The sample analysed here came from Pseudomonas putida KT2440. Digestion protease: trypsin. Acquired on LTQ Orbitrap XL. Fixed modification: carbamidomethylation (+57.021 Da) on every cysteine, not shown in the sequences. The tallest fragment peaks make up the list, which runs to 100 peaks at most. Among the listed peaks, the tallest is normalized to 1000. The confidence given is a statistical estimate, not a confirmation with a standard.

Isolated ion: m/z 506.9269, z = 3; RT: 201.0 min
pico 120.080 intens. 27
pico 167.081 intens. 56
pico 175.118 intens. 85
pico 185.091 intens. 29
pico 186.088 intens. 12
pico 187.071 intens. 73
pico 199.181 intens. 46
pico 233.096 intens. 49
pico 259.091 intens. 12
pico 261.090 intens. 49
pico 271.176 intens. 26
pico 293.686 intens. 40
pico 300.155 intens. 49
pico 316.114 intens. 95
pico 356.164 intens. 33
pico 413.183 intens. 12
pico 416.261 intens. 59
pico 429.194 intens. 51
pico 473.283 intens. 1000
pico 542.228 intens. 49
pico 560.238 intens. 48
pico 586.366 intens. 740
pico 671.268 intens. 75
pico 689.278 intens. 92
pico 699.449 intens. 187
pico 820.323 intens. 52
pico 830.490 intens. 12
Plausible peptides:
* EMLGEEMLIGQLR (confidence 0.99)
PTMs: none; Error: +0.5 ppm; Share of listed intensity explained: 95%; Bond coverage: 8 of 12; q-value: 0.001; Neutral mass: 1517.759 Da; Residues whose order the peaks leave open: E1-M2, L3-E5, Q11-L12
What each peak is:
175.118  y1
186.088  internal-GQ
187.071  internal-GE
233.096  a2
259.091  internal-EE
261.090  b2
271.176  y2-NH3
293.686  y5 2+
300.155  internal-LGE
316.114  internal-GEE
356.164  b3-H2O
413.183  b4-H2O
416.261  y3
429.194  internal-LGEE
473.283  y4
542.228  b5-H2O
560.238  b5
586.366  y5
671.268  b6-H2O
689.278  b6
699.449  y6
820.323  b7
830.490  y7